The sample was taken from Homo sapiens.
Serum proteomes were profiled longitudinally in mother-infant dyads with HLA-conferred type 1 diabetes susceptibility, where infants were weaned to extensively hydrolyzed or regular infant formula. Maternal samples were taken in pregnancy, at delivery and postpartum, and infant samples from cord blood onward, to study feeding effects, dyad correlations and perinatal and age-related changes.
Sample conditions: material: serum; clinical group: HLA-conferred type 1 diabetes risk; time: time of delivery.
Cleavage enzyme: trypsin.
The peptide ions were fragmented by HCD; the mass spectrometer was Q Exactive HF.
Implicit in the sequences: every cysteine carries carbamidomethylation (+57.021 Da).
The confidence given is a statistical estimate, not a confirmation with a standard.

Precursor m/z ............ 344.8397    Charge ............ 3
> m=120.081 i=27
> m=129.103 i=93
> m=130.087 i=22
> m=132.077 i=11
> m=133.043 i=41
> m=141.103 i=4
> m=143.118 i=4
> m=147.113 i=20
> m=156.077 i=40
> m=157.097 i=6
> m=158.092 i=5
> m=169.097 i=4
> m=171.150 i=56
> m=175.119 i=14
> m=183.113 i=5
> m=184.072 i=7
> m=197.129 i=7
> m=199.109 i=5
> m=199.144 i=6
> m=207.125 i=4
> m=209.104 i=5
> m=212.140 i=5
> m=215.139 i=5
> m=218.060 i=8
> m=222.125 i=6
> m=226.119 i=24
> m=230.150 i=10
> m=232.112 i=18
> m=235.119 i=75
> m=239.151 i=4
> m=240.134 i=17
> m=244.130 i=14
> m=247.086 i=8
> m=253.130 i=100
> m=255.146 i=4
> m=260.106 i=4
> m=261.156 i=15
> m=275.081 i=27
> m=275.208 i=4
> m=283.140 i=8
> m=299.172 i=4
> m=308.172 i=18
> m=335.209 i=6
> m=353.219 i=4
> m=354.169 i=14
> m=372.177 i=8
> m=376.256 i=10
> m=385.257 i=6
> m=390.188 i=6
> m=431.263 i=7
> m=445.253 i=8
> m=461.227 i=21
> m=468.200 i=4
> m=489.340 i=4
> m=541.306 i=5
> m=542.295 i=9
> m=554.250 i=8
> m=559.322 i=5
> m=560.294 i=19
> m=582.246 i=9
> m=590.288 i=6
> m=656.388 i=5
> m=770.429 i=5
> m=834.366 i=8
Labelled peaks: 133.043 Imm-C(cam); 156.077 y1; 171.150 a2; 199.144 b2; 235.119 y2-H2O; 253.130 y2; 275.081 int(GGC); 308.172 int(VAH); 372.177 y3-H2O; 390.188 y3; 461.227 y4; 468.200 int(CVAH); 560.294 y5; 834.366 y8
Shortlist:
1) VVGGCVAHPH, 0.99
Mods: only the fixed ones | Organism: Homo sapiens | Observed mass: 1031.497 Da | Cleavage: one end was not made by the enzyme | Residues whose order the peaks leave open: G3-C5